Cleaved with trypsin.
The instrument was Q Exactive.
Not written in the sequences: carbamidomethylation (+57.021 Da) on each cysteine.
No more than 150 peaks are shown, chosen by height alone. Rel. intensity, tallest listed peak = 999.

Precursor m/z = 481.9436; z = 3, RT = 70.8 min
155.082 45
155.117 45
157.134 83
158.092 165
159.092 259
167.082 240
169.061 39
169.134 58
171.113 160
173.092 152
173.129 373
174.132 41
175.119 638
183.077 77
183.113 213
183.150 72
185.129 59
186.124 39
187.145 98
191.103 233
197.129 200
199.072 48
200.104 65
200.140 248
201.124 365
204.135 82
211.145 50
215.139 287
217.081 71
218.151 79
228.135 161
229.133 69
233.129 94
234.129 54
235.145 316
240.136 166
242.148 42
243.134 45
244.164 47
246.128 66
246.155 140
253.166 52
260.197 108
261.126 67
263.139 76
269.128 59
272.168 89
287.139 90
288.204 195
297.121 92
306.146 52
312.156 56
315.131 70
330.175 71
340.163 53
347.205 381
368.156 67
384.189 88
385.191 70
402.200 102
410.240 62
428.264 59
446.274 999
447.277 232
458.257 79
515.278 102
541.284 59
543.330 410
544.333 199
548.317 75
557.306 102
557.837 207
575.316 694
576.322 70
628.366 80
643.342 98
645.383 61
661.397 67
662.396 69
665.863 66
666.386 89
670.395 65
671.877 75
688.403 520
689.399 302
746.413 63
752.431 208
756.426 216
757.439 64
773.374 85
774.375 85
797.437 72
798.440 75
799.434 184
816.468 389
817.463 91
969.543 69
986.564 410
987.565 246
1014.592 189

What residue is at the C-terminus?
Arginine, R.

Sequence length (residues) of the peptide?
13 residues.

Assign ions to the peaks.
175.119 (y1 +R), 246.155 (y2 +A), 347.205 (y3 +T), 446.274 (y4 +V), 575.316 (y5 +E), 688.403 (y6 +L), 816.468 (y7 +Q), 986.564 (y9 +GI), 557.837 (y10++ +K), 665.863 (y12++ +SE), 201.124 (b2 +IS), 458.257 (b4 +EK), 515.278 (b5 +G), 628.366 (b6 +I), 756.426 (b7 +Q), 158.092 (y1-NH3), 229.133 (y2-NH3), 330.175 (y3-NH3), 428.264 (y4-H2O), 557.306 (y5-H2O), 670.395 (y6-H2O), 798.440 (y7-H2O), 799.434 (y7-NH3), 969.543 (y9-NH3), 183.113 (b2-H2O), 312.156 (b3-H2O), 173.129 (a2), 155.082 (int. TA-H2O), 171.113 (int. GI), 173.092 (int. TA), 186.124 (int. KG), 199.072 (int. SE-H2O), 215.139 (int. LE-CO), 217.081 (int. SE), 242.148 (int. IQ), 243.134 (int. LE), 402.200 (int. SEKG), 174.132 (a2 iso1), 447.277 (y4 iso1), 576.322 (y5 iso1), 987.565 (y9 iso1)

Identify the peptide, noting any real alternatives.
- ISEKGIQLEVTAR	firm, 99%

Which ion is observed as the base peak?
The signal at m/z 446.274 is annotated y4: the last 4 residues (VTAR), charge 1+.

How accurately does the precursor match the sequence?
Calc. m/z 481.9437, error -0.2 ppm.

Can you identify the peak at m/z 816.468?
m/z: 816.468 | Ion: y7 | Description: the last 7 residues (QLEVTAR), charge 1+